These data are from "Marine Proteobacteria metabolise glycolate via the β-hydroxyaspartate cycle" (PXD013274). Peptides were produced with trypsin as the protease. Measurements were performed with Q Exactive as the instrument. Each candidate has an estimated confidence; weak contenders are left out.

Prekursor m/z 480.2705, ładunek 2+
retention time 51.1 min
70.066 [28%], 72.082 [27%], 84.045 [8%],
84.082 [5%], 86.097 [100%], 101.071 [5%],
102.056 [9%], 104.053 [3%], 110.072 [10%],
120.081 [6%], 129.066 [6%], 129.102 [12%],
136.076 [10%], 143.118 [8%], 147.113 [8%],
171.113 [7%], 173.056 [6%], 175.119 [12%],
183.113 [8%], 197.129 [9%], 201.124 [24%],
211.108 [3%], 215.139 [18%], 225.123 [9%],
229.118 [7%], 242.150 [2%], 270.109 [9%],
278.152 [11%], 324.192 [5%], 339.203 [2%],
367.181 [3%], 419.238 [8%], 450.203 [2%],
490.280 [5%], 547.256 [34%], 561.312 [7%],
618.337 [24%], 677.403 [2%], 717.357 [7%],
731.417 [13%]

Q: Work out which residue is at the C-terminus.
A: It is arginine (R).

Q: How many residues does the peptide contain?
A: Residues: 9.

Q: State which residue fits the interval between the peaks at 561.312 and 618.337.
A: The spacing comes out at 57.025. That corresponds to glycine (G), residue mass 57.021.

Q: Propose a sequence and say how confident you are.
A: {"EVLGAAPFR": "99%"}

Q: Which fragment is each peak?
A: 86.097 (immonium L/I), 70.066 (immonium P), 72.082 (immonium V), 618.337 (y6), 201.124 (a2), 731.417 (y7), 175.119 (y1), 102.056 (a1), 143.118 (internal LG-CO), 419.238 (y3), 84.045 (immonium E-H2O), 229.118 (b2), 171.113 (internal LG), 561.312 (y5), 120.081 (immonium F), 129.066 (internal GA), 101.071 (internal GA-CO), 490.280 (y4), 324.192 (b3-H2O), 211.108 (b2-H2O), 242.150 (internal LGA)